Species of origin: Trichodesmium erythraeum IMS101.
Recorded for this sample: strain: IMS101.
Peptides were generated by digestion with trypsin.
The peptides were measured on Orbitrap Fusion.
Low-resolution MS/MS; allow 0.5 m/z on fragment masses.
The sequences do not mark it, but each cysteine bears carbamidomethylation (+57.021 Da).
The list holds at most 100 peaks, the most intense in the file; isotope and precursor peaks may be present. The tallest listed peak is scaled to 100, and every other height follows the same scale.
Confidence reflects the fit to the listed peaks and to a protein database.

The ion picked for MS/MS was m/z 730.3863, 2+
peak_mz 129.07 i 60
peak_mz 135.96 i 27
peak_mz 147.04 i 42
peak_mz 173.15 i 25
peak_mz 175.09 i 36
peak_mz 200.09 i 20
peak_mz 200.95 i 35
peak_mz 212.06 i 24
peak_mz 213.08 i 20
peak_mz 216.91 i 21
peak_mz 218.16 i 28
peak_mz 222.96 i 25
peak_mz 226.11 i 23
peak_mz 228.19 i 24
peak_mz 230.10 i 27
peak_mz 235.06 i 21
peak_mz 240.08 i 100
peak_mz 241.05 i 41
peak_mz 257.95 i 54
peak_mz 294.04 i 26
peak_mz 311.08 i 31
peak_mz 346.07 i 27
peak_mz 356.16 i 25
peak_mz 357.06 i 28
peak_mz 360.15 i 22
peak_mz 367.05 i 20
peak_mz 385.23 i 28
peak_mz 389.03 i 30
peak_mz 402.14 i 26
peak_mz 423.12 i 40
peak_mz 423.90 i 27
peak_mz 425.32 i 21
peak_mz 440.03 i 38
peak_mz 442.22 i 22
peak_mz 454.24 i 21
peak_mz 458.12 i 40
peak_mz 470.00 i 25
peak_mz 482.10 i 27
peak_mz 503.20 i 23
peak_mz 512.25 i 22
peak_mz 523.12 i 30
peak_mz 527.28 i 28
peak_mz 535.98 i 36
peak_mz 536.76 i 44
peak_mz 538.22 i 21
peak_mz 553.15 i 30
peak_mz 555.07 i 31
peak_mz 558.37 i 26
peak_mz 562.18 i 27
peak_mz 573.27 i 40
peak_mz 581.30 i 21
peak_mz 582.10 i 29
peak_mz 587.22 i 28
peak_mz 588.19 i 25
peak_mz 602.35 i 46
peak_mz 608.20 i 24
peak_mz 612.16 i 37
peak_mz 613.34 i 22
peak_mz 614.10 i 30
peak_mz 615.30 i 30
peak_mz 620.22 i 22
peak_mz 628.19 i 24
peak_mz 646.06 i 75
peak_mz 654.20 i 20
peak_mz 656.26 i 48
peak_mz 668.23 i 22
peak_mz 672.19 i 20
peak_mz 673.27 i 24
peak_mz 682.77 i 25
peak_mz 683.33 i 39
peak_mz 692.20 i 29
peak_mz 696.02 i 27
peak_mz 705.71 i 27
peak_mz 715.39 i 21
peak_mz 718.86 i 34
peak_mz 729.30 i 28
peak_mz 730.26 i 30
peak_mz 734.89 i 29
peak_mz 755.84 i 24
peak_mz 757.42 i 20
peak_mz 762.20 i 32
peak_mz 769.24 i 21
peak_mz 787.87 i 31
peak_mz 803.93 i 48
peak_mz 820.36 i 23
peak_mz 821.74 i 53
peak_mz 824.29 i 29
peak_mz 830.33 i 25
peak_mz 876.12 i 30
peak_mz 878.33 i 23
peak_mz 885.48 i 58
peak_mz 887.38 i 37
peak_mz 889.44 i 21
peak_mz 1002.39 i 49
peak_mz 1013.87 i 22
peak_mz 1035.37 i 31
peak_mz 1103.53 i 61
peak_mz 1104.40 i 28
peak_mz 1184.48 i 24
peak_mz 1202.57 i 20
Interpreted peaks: y1 +K (147.04) | y2 +A (218.16) | y6 (602.35) | y7 +I (715.39) | y8 +D (830.33) | y9 +G (887.38) | y10 +D (1002.39) | y11 +T (1103.53) | y12 +V (1202.57) | b2 +EQ (257.95) | b3 +V (357.06) | b4 +T (458.12) | b5 +D (573.27) | y1-H2O (129.07) | y2-H2O (200.09) | b2-H2O (240.08) | b5-H2O (555.07) | b6-H2O (612.16) | a2 (230.10) | y11+i (1104.40)
Putative peptide: EQVTDGDIATIVAK (prob. 99%)
Mass error: +1.0 ppm
Observed mass: 1458.758 Da
Order not shown by the fragments: E1-Q2, A9-V12